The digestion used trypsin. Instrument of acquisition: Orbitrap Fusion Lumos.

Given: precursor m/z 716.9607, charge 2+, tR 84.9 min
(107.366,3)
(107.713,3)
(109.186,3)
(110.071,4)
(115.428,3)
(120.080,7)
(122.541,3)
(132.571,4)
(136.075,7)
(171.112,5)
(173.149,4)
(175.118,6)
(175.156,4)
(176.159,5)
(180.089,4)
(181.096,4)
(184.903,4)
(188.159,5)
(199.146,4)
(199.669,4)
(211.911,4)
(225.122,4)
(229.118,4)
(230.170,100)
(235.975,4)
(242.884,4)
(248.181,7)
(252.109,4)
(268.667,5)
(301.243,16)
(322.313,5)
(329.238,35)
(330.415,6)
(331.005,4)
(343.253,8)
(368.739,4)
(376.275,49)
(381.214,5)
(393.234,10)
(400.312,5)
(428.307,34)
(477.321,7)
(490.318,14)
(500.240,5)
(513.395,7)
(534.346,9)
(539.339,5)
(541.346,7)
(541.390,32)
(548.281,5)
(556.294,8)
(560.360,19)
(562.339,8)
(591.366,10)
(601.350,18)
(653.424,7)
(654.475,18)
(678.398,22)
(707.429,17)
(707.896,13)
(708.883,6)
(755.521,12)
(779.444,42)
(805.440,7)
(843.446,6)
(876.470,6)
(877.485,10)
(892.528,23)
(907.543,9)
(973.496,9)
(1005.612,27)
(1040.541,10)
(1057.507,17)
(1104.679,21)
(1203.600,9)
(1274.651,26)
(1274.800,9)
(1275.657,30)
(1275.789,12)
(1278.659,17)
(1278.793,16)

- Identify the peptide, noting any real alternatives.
    [+229.1629]-VVLITSGGTK[+229.1629] (confidence 99%)

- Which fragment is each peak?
  230.170 tag ion
301.243 a1
329.238 b1
376.275 y1
400.312 a2
428.307 b2
477.321 y2
513.395 a3
534.346 y3
541.390 b3
591.366 y4
654.475 b4
678.398 y5
755.521 b5
779.444 y6
892.528 y7
1005.612 y8
1104.679 y9

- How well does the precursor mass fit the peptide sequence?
  The calculated m/z equals 716.9606; accordingly, the error equals +0.1 ppm.

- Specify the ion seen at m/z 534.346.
  That's y3 at m/z 534.346, in other words the last 3 residues (GTK), charge 1+.

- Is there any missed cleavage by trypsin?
  No, none.